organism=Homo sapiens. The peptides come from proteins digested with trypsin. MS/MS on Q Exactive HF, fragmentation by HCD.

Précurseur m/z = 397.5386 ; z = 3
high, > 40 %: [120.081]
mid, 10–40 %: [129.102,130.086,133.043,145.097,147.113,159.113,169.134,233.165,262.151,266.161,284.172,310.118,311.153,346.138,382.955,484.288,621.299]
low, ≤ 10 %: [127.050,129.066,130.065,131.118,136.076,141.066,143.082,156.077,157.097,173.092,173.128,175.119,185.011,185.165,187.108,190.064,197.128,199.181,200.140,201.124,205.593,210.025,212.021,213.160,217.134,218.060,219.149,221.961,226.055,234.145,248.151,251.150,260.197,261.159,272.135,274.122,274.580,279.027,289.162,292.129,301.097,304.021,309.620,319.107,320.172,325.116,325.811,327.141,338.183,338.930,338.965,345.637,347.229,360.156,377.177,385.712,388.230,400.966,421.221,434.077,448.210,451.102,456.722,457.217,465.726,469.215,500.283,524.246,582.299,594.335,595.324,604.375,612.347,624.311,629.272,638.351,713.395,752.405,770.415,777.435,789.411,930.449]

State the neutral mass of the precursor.
From (m/z − 1.00728) × 3 we get 1189.594 Da.

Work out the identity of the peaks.
y1 +K (147.113), y2 +H (284.172), y4 +SI (484.288), y5 +Q (612.347), y6 +T (713.395), y7 +G (770.415), y7++ (385.712), y8 +C(+57.02) (930.449), y8++ (465.726), b2 +FI (261.159), y1-H2O (129.102), y1-NH3 (130.086), y2-H2O (266.161), y5-H2O (594.335), y5-NH3 (595.324), y7-H2O (752.405), y8-H2O++ (456.722), y8-NH3++ (457.217), a2 (233.165), internal C(+57.02)GT-H2O (301.097), internal C(+57.02)GT (319.107), internal SIH-H2O (320.172), internal SIH (338.183), imm. F (120.081), imm. C(cam) (133.043)

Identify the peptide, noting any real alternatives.
FIC(+57.02)GTQSIHK
Estimated probability: 0.99